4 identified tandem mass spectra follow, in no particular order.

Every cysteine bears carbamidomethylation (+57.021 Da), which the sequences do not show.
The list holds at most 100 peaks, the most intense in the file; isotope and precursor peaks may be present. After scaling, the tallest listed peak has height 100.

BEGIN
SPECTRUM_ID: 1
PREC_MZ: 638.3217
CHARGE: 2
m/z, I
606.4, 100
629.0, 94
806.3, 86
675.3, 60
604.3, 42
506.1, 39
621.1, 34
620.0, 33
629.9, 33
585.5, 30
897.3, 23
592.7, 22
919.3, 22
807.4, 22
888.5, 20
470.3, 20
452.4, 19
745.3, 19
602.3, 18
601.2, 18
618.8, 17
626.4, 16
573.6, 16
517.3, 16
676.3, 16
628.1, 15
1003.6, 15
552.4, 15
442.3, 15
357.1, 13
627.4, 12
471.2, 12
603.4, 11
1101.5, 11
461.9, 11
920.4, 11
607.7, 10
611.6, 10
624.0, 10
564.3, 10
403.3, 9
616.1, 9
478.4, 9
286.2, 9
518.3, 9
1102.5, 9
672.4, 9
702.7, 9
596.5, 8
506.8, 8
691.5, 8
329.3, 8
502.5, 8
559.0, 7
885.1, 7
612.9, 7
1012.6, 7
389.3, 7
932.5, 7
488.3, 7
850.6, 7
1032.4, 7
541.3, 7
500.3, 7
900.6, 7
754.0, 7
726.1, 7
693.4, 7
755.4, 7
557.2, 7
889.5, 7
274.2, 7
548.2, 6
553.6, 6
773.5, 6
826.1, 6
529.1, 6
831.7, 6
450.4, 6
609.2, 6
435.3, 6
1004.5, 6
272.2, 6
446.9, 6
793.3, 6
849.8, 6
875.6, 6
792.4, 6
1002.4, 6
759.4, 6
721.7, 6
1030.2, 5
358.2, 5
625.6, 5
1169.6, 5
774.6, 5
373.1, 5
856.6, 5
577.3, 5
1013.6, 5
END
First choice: IGDALMASNEVR
ID confidence: very high
Matched peaks:
* 629.0 = precursor-18^2+
* 806.3 = y7
* 675.3 = y6
* 604.3 = y5
* 919.3 = y8
* 807.4 = y7 M+1
* 470.3 = b5
* 601.2 = b6
* 517.3 = y4
* 676.3 = y6 M+1
* 442.3 = a5
* 357.1 = b4
* 1101.5 = b11
* 920.4 = y8 M+1
* 403.3 = y3
* 286.2 = b3
* 1102.5 = b11 M+1
* 672.4 = b7
* 274.2 = y2
* 1002.4 = b10
* 759.4 = b8

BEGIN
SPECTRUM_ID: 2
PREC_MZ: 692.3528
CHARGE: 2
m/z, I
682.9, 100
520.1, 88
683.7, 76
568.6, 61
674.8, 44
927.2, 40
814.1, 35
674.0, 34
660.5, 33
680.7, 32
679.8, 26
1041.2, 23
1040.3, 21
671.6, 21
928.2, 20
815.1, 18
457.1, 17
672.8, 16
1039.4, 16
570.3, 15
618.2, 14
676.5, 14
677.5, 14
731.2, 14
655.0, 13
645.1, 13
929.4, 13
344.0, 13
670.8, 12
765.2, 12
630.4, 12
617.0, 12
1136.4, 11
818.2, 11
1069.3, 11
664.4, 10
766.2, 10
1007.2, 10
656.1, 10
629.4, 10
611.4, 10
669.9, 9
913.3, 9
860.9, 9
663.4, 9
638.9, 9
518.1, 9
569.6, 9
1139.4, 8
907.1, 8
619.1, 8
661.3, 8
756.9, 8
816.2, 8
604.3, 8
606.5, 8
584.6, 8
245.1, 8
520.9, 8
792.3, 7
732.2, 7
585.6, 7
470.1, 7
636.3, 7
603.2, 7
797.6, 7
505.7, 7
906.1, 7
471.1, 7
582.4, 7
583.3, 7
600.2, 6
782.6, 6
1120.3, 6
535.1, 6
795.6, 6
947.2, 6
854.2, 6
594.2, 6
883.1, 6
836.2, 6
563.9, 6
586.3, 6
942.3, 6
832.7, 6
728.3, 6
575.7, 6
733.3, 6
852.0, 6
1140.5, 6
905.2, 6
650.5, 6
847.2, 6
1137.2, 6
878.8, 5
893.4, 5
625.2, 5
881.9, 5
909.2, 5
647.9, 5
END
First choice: M[Oxidation]PVIIGYNFEGK
ID confidence: high
Matched peaks:
* 682.9 = precursor-18^2+
* 927.2 = y8
* 814.1 = y7
* 1040.3 = y9
* 928.2 = y8 M+1
* 815.1 = y7 M+1
* 457.1 = b4
* 570.3 = b5 or y10^2+
* 344.0 = b3
* 1139.4 = y10
* 594.2 = y5
* 1140.5 = y10 M+1
* 909.2 = y8-18

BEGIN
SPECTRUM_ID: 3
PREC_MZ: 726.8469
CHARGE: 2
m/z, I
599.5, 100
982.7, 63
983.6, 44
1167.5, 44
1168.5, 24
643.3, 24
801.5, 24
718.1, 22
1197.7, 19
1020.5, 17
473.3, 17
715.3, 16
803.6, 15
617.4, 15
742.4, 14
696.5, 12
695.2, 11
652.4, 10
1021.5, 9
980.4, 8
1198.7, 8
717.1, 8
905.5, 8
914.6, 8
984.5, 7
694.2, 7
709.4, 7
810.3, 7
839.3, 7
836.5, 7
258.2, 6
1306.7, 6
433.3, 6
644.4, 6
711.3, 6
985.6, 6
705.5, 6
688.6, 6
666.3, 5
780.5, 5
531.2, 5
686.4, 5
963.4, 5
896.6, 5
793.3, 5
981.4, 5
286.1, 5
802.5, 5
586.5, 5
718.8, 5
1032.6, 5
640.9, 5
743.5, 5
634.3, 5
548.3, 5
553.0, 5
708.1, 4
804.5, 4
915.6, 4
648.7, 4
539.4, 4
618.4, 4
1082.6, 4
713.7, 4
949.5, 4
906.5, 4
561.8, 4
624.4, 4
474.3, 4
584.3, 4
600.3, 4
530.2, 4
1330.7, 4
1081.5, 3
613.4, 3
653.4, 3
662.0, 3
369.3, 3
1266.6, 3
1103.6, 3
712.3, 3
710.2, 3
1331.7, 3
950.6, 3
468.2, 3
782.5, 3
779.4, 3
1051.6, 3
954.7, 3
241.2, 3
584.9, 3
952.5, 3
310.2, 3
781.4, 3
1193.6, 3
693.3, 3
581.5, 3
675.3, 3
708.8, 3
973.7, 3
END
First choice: WVM[Oxidation]DYVGIYYK
ID confidence: very high
Matched peaks:
* 1167.5 = y9
* 1168.5 = y9 M+1
* 643.3 = y5
* 718.1 = precursor-18^2+
* 1020.5 = y8
* 473.3 = y3
* 742.4 = y6
* 1021.5 = y8 M+1
* 980.4 = b8
* 905.5 = y7
* 810.3 = b6
* 839.3 = a7
* 258.2 = a2
* 1306.7 = b10
* 433.3 = b3
* 644.4 = y5 M+1
* 711.3 = b5
* 981.4 = b8 M+1
* 286.1 = b2
* 743.5 = y6 M+1
* 548.3 = b4
* 906.5 = y7 M+1
* 474.3 = y3 M+1
* 530.2 = b4-18
* 1266.6 = y10
* 712.3 = b5 M+1
* 310.2 = y2
* 693.3 = b5-18

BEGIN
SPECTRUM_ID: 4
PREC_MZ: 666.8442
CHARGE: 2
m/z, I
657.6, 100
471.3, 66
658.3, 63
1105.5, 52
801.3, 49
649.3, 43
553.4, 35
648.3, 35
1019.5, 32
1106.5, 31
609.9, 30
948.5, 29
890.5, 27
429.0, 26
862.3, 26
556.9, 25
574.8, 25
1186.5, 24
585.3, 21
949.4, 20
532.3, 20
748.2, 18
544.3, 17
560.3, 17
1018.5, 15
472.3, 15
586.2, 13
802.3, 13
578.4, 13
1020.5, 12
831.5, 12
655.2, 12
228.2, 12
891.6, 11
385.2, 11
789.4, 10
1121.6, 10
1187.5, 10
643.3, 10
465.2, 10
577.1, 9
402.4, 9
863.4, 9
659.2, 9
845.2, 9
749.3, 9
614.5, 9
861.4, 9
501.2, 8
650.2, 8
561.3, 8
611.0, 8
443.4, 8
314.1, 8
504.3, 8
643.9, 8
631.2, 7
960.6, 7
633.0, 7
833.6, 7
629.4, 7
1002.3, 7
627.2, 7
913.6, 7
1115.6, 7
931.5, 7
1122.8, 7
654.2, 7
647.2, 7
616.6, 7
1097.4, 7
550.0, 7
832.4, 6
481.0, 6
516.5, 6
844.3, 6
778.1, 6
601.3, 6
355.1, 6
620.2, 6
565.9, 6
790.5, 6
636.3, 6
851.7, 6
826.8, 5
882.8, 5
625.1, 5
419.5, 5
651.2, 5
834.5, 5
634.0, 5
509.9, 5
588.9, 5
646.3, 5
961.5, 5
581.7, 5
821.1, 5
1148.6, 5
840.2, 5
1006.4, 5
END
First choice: ALEAFESNPNIK
ID confidence: very high
Matched peaks:
* 657.6 = precursor-18^2+
* 471.3 = y4
* 801.3 = y7
* 1019.5 = y9
* 948.5 = y8
* 862.3 = b8
* 574.8 = y10^2+
* 1186.5 = b11
* 585.3 = y5
* 949.4 = y8 M+1
* 532.3 = b5
* 748.2 = b7
* 472.3 = y4 M+1
* 802.3 = y7 M+1
* 1020.5 = y9 M+1
* 385.2 = b4
* 1187.5 = b11 M+1
* 643.3 = b6-18
* 863.4 = b8 M+1
* 845.2 = b8-17
* 749.3 = b7 M+1
* 314.1 = b3
* 504.3 = a5
* 844.3 = b8-18
* 1148.6 = y10

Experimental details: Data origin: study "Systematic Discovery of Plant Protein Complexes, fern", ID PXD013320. Source species: Ceratopteris richardii. Native protein complexes of fern (Ceratopteris richardii) frond extract were separated by size exclusion chromatography to profile co-fractionating proteins. Runs are consecutive fractions of a single separation, with no treatment comparison. The protease here was trypsin. Instrument = Orbitrap Fusion. Fragment m/z values are accurate only to about 0.5.